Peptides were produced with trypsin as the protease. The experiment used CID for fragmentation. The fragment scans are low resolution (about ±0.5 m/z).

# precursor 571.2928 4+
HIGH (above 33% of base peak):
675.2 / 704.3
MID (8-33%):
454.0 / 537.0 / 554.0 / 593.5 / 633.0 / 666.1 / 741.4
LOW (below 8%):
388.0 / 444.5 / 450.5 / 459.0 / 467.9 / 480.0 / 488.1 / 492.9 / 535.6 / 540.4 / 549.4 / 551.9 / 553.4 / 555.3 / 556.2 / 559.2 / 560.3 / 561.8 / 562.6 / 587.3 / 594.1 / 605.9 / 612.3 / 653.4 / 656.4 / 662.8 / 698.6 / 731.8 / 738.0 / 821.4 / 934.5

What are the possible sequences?
ATDVDRYIYLNALAERNER
How sure: 99%

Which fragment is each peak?
467.9 -> b8²⁺, 537.0 -> y9²⁺, 549.4 -> b9²⁺, 556.2 -> y4-H2O, 593.5 -> y10²⁺, 633.0 -> y15³⁺, 666.1 -> y11-H2O²⁺ or y16³⁺, 675.2 -> y11²⁺, 704.3 -> y17³⁺, 821.4 -> b7, 934.5 -> b8

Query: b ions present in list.
b7, b8 and b9.

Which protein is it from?
Malic enzyme (A0A8W8JA78), residues 108 to 126 (other genes whose proteins hold it: 1).

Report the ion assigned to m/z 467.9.
The peak at m/z 467.9 is the ion b8²⁺, which here means the first 8 residues (ATDVDRYI), charge 2+.

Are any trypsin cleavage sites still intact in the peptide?
The count is 2, after R6 and R16.